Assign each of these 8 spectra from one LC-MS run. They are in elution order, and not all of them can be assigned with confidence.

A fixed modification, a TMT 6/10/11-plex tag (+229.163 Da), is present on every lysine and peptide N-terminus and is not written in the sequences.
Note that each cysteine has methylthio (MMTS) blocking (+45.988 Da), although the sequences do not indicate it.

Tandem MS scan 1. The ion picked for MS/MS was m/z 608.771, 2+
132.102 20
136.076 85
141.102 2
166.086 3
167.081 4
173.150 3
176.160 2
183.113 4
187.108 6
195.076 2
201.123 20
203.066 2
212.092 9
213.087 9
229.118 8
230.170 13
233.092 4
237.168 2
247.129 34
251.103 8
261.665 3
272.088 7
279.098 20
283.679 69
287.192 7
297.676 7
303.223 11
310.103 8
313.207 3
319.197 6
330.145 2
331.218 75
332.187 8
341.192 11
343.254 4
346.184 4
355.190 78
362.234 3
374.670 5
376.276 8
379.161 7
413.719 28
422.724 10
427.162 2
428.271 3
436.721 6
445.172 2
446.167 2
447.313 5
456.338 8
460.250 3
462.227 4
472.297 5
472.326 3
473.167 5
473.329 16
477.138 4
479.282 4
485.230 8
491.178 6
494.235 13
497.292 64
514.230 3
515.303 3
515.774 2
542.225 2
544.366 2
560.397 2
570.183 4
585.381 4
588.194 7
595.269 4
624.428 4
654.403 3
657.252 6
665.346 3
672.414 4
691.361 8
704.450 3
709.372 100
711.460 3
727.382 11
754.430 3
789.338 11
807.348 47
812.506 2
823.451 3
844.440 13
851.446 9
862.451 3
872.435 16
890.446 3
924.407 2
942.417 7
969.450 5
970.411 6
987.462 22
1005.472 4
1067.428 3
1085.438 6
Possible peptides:
1) TPS(ph)PDYDL (high, 99%)
Modifications: phosphorylation on S3; Molecular formula: C48[13C]4H79N9[15N]O21P; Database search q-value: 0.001; Species: Mus musculus; Stretches of unproven order: P4-D5
Identified fragments: 132.102 = y1, 136.076 = immonium Y, 213.087 = internal-PD, 229.118 = y2-H2O, 230.170 = cleaved tag, 247.129 = y2, 251.103 = internal-DY-CO, 279.098 = internal-DY, 303.223 = a1, 331.218 = b1, 428.271 = b2, 477.138 = internal-PS(ph)PD, 491.178 = internal-PDYD, 497.292 = b3-H3PO4, 595.269 = b3, 709.372 = b5-H3PO4, 789.338 = b5-H2O, 807.348 = b5, 872.435 = b6-H3PO4, 942.417 = a6, 970.411 = b6, 987.462 = b7-H3PO4, 1067.428 = b7-H2O, 1085.438 = b7

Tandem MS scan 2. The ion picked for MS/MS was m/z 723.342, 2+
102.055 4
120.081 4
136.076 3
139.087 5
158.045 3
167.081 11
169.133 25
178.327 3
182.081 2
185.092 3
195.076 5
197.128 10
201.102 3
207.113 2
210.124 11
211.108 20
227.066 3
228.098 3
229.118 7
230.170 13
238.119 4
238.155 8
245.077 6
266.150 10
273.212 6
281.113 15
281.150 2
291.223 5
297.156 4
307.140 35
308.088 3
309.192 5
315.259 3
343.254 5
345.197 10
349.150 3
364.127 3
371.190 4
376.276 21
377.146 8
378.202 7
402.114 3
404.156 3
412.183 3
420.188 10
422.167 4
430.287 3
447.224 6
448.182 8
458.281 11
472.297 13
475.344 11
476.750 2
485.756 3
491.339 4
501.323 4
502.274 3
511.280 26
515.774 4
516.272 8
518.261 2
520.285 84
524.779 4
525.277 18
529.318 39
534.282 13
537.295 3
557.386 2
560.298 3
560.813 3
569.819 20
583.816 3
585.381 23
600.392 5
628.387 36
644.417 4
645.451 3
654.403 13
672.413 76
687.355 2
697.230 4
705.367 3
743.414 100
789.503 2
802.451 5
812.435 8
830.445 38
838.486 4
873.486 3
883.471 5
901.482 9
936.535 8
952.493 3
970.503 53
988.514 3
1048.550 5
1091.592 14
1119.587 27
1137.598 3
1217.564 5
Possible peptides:
1) DLAVDSAS(ph)PVY (high, 99%)
Modifications: phosphorylation on S8; Molecular formula: C58[13C]4H98N12[15N]O24P; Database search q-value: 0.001; Species: Mus musculus; Stretches of unproven order: none
Identified fragments: 136.076 = immonium Y, 182.081 = y1, 230.170 = cleaved tag, 281.150 = y2, 345.197 = b1, 364.127 = internal-S(ph)PV, 378.202 = y3, 430.287 = a2, 447.224 = y4-H3PO4, 458.281 = b2, 501.323 = a3, 518.261 = y5-H3PO4, 529.318 = b3, 600.392 = a4, 628.387 = b4, 743.414 = b5, 802.451 = a6, 812.435 = b6-H2O, 830.445 = b6, 873.486 = a7, 883.471 = b7-H2O, 901.482 = b7, 970.503 = b8-H3PO4

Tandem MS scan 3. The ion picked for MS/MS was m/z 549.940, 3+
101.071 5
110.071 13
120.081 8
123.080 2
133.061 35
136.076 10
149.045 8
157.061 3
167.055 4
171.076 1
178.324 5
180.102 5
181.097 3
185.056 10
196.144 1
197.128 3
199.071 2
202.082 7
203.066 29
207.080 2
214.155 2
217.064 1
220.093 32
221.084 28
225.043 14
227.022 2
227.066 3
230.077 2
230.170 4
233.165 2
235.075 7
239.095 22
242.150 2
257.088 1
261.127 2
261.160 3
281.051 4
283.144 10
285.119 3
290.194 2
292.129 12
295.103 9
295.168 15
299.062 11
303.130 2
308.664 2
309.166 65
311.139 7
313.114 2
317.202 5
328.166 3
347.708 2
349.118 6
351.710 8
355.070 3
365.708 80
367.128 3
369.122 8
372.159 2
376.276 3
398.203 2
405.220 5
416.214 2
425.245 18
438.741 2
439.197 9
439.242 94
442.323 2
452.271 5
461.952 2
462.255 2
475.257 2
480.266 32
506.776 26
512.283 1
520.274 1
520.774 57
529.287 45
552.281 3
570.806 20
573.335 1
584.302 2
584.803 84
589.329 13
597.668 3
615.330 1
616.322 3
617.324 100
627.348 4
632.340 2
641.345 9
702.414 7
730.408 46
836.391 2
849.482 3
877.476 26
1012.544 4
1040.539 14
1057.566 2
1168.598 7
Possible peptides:
1) SYHIFYQIM(ox)SN (high, 99%)
Modifications: oxidation on M9; Molecular formula: C73[13C]4H111N16[15N]O21S; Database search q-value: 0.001; Stretches of unproven order: none
Identified fragments: 101.071 = immonium Q, 110.071 = immonium H, 120.081 = immonium F, 133.061 = y1, 136.076 = immonium Y, 202.082 = y2-H2O, 203.066 = y2-NH3, 207.080 = internal-M(ox)S-CO, 214.155 = internal-QI-CO, 217.064 = internal-M(ox)S-H2O, 220.093 = y2, 230.170 = cleaved tag, 233.165 = internal-IF-CO, 235.075 = internal-M(ox)S, 242.150 = internal-QI, 261.127 = internal-IM(ox), 261.160 = internal-IF, 283.144 = internal-FY-CO, 292.129 = internal-YQ, 303.130 = y3-CH4SO, 309.166 = b3^2+, 311.139 = internal-FY, 317.202 = b1, 349.118 = y3-H2O, 365.708 = b4^2+, 367.128 = y3, 416.214 = y4-CH4SO, 439.197 = internal-FYQ, 439.242 = b5^2+, 452.271 = a2, 462.255 = b2-H2O, 480.266 = b2, 520.774 = b6^2+, 552.281 = internal-IFYQ, 584.803 = b7^2+, 589.329 = a3, 617.324 = b3, 632.340 = b8-H2O^2+, 641.345 = b8^2+, 702.414 = a4, 730.408 = b4, 849.482 = a5, 877.476 = b5, 1012.544 = a6, 1040.539 = b6, 1168.598 = b7

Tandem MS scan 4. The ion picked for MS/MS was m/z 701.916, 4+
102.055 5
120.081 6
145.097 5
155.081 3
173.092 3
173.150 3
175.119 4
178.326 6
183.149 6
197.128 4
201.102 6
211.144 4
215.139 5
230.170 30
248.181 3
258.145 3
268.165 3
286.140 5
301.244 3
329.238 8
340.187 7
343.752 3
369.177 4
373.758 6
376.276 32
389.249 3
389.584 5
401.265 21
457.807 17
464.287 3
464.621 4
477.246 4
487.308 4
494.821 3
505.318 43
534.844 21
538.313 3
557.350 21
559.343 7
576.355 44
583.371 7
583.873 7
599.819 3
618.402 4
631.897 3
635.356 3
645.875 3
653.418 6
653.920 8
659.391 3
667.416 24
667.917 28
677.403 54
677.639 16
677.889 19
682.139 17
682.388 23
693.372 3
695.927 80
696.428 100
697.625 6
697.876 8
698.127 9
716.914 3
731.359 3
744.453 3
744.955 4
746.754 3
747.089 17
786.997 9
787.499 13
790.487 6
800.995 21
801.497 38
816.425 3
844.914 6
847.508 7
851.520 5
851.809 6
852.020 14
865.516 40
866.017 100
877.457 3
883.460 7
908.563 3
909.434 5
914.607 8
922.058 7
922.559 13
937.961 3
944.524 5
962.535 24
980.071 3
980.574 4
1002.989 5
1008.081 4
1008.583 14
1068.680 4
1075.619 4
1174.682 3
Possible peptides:
1) VLDKPGPPAGPLEIN(deam)GLTAEK (high, 99%)
Modifications: deamidation on N15; Molecular formula: C119[13C]12H217N26[15N]3O37; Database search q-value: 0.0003; Species: Mus musculus; Stretches of unproven order: L2-D3, P5-G6
Identified fragments: 102.055 = immonium E, 145.097 = internal-TA-CO, 155.081 = internal-PG, 173.092 = internal-TA, 183.149 = internal-PL-CO, 197.128 = internal-LT-H2O, 211.144 = internal-PL, 215.139 = internal-LT, 230.170 = cleaved tag, 268.165 = internal-GPL, 286.140 = internal-IN(deam)G, 301.244 = a1, 329.238 = b1, 340.187 = internal-PLE, 376.276 = y1, 457.807 = b4^2+, 477.246 = internal-PGPPAG, 487.308 = y2-H2O, 505.318 = y2, 534.844 = b6^2+, 538.313 = y8^2+, 557.350 = b3, 576.355 = y3, 583.371 = b7^2+, 583.873 = b7^2+ iso1, 631.897 = b8^2+, 659.391 = y4-H2O, 667.416 = b9^2+, 667.917 = b9^2+ iso1, 677.403 = y4, 695.927 = b10^2+, 696.428 = b10^2+ iso1, 744.453 = b11^2+, 744.955 = b11^2+ iso1, 790.487 = y5, 800.995 = b12^2+, 801.497 = b12^2+ iso1, 847.508 = y6, 865.516 = b13^2+, 914.607 = b4, 922.058 = b14^2+, 922.559 = b14^2+ iso1, 944.524 = y7-H2O, 962.535 = y7, 1008.081 = b16^2+, 1068.680 = b6, 1075.619 = y8

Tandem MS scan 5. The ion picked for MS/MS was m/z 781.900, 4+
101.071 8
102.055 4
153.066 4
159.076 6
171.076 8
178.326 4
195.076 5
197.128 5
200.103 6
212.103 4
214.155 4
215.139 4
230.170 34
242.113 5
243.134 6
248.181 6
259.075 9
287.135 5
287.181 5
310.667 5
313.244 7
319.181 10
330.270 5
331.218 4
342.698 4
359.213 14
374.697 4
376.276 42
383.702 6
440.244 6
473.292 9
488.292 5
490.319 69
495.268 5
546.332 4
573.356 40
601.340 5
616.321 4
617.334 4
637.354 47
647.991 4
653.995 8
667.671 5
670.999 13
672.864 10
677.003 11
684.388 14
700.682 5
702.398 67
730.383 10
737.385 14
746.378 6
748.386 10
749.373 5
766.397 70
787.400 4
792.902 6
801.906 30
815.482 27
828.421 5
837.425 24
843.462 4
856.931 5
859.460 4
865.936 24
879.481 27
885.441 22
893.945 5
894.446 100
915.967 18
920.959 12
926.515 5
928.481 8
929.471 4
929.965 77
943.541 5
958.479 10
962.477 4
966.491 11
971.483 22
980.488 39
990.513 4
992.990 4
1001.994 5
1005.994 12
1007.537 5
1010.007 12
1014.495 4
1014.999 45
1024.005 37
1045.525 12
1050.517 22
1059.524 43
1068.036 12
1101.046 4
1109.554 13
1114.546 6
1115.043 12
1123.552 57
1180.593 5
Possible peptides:
1) ELEETSERLEEAGGATSVQIEM(ox)NK (medium, 75%)
2) anything else (very low, 25%)
Identified fragments: 101.071 = immonium Q, 102.055 = immonium E, 230.170 = cleaved tag, 287.135 = internal-GGAT, 287.181 = y3-CH4SO^2+, 310.667 = y3-NH3^2+, 319.181 = y3^2+, 331.218 = a1, 359.213 = b1, 374.697 = y4-H2O^2+, 376.276 = y1, 383.702 = y4^2+, 440.244 = y5^2+, 473.292 = y2-NH3, 490.319 = y2, 495.268 = y6-H2O^2+, 573.356 = y3-CH4SO, 601.340 = b3, 637.354 = y3, 702.398 = y4-CH4SO, 730.383 = b4, 748.386 = y4-H2O, 749.373 = y4-NH3, 766.397 = y4, 815.482 = y5-CH4SO, 879.481 = y5, 943.541 = y6-CH4SO, 990.513 = y6-NH3, 1007.537 = y6, 1050.517 = b18-H2O^2+, 1059.524 = b18^2+, 1114.546 = b19-H2O^2+, 1115.043 = b19-NH3^2+, 1123.552 = b19^2+

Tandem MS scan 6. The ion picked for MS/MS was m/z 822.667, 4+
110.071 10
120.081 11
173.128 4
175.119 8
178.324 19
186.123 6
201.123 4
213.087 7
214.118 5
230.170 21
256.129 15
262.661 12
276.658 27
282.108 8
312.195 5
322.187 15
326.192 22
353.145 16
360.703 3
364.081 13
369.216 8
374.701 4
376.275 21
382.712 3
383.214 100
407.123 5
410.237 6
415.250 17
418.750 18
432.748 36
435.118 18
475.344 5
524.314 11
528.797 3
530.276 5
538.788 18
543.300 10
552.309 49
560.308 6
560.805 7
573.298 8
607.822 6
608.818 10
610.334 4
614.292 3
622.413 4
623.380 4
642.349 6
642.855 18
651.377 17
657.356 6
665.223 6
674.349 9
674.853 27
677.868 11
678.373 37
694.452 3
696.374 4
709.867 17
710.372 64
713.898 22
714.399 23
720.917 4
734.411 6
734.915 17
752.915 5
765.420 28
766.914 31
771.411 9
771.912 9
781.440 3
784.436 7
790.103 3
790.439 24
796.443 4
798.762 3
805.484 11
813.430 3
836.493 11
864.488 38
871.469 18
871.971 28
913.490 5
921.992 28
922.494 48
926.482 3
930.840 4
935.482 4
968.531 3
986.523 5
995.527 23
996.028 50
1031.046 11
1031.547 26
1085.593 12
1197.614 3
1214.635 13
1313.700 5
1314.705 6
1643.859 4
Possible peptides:
1) ANHVNVPDCAFTVTDLVEGGKYEFR with an M+2 precursor (high, 99%)
Modifications: only the fixed ones; Molecular formula: C140[13C]8H227N35[15N]2O43S2; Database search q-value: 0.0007; Species: Mus musculus; Stretches of unproven order: A1-N2, P7-D8, V13-T14, G19-K21, Y22-E23
Identified fragments: 110.071 = immonium H, 120.081 = immonium F, 173.128 = internal-TV-CO, 175.119 = y1, 186.123 = internal-VN-CO, 201.123 = internal-TV, 213.087 = internal-PD, 214.118 = internal-VN, 230.170 = cleaved tag, 276.658 = b3^2+, 322.187 = y2, 326.192 = b4^2+, 374.701 = b5-NH3^2+, 383.214 = b5^2+, 410.237 = internal-VNVP, 415.250 = b2, 432.748 = b6^2+, 524.314 = a3, 530.276 = b8-NH3^2+, 538.788 = b8^2+, 543.300 = y7^2+, 552.309 = b3, 607.822 = y8^2+, 614.292 = y4, 623.380 = a4, 651.377 = b4, 657.356 = y9^2+, 713.898 = y10^2+, 714.399 = y10^2+ iso1, 765.420 = b5, 771.411 = y11^2+, 771.912 = y11^2+ iso1, 836.493 = a6, 864.488 = b6, 871.469 = y13^2+, 871.971 = y13^2+ iso1, 921.992 = y14^2+, 922.494 = y14^2+ iso1, 986.523 = y15-H2O^2+, 995.527 = y15^2+, 996.028 = y15^2+ iso1, 1031.046 = y16^2+, 1031.547 = y16^2+ iso1, 1085.593 = y7, 1197.614 = y8-NH3, 1214.635 = y8, 1313.700 = y9, 1314.705 = y9 iso1

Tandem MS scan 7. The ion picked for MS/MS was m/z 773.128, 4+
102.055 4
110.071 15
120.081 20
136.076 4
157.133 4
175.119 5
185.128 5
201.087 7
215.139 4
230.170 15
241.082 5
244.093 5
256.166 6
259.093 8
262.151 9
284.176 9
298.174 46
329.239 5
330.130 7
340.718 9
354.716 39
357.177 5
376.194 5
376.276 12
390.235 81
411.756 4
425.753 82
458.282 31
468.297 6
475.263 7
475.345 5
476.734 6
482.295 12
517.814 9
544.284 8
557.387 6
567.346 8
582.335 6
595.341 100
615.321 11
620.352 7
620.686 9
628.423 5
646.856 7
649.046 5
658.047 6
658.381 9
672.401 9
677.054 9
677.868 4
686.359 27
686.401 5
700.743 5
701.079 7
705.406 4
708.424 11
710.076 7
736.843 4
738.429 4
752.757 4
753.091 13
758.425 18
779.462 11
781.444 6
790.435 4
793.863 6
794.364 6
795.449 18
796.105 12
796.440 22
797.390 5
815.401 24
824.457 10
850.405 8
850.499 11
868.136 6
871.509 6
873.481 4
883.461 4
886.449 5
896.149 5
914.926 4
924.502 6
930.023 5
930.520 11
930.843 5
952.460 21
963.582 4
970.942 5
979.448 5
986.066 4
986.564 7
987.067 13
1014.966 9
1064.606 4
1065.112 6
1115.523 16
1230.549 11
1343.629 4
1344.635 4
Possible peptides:
1) VEHIAALAQELNELDYHEAAS(ph)VNSR with an M+1 precursor (high, 98%)
Modifications: phosphorylation on S21; Molecular formula: C127[13C]4H208N36[15N]O47P; Species: Mus musculus; Stretches of unproven order: Q9-E13, L14-S21
Identified fragments: 102.055 = immonium E, 110.071 = immonium H, 136.076 = immonium Y, 157.133 = internal-IA-CO, 175.119 = y1, 185.128 = internal-IA, 201.087 = internal-EA, 230.170 = cleaved tag, 244.093 = internal-NE, 256.166 = internal-IAA, 262.151 = y2, 298.174 = b3^2+, 329.239 = b1, 354.716 = b4^2+, 357.177 = internal-ELN, 376.194 = y3, 390.235 = b5^2+, 425.753 = b6^2+, 458.282 = b2, 475.263 = y4, 476.734 = y9-H3PO4^2+, 482.295 = b7^2+, 517.814 = b8^2+, 544.284 = y5-H3PO4, 567.346 = a3, 595.341 = b3, 615.321 = y6-H3PO4, 686.359 = y7-H3PO4, 708.424 = b4, 736.843 = y13-H3PO4^2+, 779.462 = b5, 793.863 = y14-H3PO4^2+, 794.364 = y21^3+, 815.401 = y8-H3PO4, 824.457 = b13^2+, 850.405 = y15-H3PO4^2+, 850.499 = b6, 914.926 = y16-H3PO4^2+, 952.460 = y9-H3PO4, 963.582 = b7, 1115.523 = y10-H3PO4, 1230.549 = y11-H3PO4, 1343.629 = y12-H3PO4, 1344.635 = y12-H3PO4 iso1

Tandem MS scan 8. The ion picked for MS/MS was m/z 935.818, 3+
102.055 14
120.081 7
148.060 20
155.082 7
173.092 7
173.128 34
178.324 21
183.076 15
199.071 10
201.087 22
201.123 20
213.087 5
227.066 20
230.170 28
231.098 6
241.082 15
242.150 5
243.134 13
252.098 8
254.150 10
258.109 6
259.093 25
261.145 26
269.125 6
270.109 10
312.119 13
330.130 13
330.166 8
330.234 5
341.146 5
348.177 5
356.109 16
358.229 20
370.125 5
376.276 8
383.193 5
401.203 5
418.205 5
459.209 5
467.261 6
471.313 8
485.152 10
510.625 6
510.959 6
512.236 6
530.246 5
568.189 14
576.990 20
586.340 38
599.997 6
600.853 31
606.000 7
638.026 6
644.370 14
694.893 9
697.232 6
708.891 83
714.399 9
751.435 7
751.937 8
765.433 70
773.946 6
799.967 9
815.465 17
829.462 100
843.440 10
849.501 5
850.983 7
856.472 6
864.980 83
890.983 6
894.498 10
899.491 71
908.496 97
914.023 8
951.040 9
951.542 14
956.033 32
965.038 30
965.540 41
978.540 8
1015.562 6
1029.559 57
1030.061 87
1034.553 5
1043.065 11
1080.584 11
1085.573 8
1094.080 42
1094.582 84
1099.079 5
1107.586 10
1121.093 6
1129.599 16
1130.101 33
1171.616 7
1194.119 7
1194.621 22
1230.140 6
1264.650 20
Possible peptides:
1) QIDQEKSELQASLEEAEASLE (high, 99%)
Modifications: only the fixed ones; Molecular formula: C113[13C]8H199N27[15N]2O46; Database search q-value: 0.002; Species: Mus musculus; Stretches of unproven order: none
Identified fragments: 102.055 = immonium E, 148.060 = y1, 173.092 = internal-EA-CO, 173.128 = internal-SL-CO, 183.076 = internal-EA-H2O, 201.087 = internal-EA, 201.123 = internal-SL, 230.170 = cleaved tag, 231.098 = internal-EE-CO, 241.082 = internal-EE-H2O, 242.150 = internal-LQ, 243.134 = y2-H2O, 258.109 = internal-QE, 259.093 = internal-EE, 261.145 = y2, 312.119 = internal-EEA-H2O, 330.130 = internal-EEA, 330.166 = y3-H2O, 330.234 = a1, 348.177 = y3, 358.229 = b1, 401.203 = y4-H2O, 459.209 = internal-SLEE, 471.313 = b2, 530.246 = y5-H2O, 586.340 = b3, 600.853 = b6^2+, 644.370 = b7^2+, 708.891 = b8^2+, 714.399 = b4, 765.433 = b9^2+, 829.462 = b10^2+, 843.440 = b5, 856.472 = b11-NH3^2+, 864.980 = b11^2+, 899.491 = b12-H2O^2+, 908.496 = b12^2+, 956.033 = b13-H2O^2+, 965.038 = b13^2+, 965.540 = b13^2+ iso1, 1029.559 = b14^2+, 1030.061 = b14^2+ iso1, 1085.573 = b15-NH3^2+, 1094.080 = b15^2+, 1094.582 = b15^2+ iso1, 1121.093 = b16-NH3^2+, 1129.599 = b16^2+, 1130.101 = b16^2+ iso1, 1194.119 = b17^2+, 1264.650 = b19-NH3^2+

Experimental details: The analysed material came from Mus musculus. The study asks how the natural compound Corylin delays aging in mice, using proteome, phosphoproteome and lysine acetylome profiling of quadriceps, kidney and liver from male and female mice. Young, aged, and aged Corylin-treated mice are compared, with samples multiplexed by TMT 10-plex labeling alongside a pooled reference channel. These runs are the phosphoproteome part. The peptides result from digestion with trypsin. Measured on Orbitrap Fusion Lumos.